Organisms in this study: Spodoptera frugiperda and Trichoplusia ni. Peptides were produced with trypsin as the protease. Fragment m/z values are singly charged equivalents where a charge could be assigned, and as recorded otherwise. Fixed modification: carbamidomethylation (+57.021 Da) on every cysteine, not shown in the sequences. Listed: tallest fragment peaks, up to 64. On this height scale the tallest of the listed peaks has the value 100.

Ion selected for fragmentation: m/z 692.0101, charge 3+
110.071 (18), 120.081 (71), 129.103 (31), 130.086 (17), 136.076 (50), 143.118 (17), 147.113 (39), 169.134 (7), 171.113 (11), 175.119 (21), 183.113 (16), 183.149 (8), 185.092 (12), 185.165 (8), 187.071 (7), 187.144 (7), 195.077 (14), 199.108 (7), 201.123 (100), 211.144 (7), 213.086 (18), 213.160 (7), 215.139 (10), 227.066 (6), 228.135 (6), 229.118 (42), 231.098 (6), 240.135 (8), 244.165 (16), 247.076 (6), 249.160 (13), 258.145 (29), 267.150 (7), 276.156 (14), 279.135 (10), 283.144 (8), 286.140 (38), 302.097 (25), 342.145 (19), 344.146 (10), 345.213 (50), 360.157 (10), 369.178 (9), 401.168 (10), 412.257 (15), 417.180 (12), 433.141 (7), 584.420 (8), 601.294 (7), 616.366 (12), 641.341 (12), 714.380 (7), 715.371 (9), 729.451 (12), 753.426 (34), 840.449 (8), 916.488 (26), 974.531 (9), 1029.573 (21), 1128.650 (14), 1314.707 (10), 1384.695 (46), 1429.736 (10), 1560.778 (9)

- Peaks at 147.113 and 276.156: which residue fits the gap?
  Taking the difference yields 129.043, in agreement with glutamate (E), residue mass 129.043.

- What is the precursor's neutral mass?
  Using (m/z − 1.00728) × 3, the mass is 2073.008 Da.

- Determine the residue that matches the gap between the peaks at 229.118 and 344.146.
  Observed difference: 115.028. Matching residue: aspartate (D). Residue mass: 115.027.

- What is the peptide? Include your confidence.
  VEDGLMDGEVLYHNLIEK - 0.99

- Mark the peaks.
  - 110.07: Imm-H
- 129.10: y1-18
- 130.09: y1-17
- 136.08: Imm-Y
- 143.12: internal GL-28
- 147.11: y1
- 171.11: internal GL
- 185.17: internal VL-28
- 187.07: internal GE
- 201.12: a2
- 213.16: internal VL
- 228.14: internal NL
- 229.12: b2
- 247.08: internal MD
- 258.15: y2-18
- 276.16: y2
- 286.14: internal DGL
- 302.10: internal EDG
- 344.15: b3
- 360.16: internal LMD
- 401.17: b4
- 417.18: internal DGLM
- 433.14: internal MDGE
- 616.37: y5
- 715.37: y12^2
- 753.43: y6
- 916.49: y7
- 1029.57: y8
- 1128.65: y9
- 1314.71: y11
- 1429.74: y12
- 1560.78: y13

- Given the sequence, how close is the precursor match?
  The computed m/z is 692.0102; the error is therefore -0.2 ppm.

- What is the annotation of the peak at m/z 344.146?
  At m/z 344.146 the ion is b3, which denotes the first 3 residues (VED), charge 1+.

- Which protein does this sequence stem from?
  Protein Peter pan (LOC118269634, A0A9R0EL58, Spodoptera frugiperda), residues 284 to 301 (not unique: other genes encoding it, 1).

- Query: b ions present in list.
  b2, b3 and b4.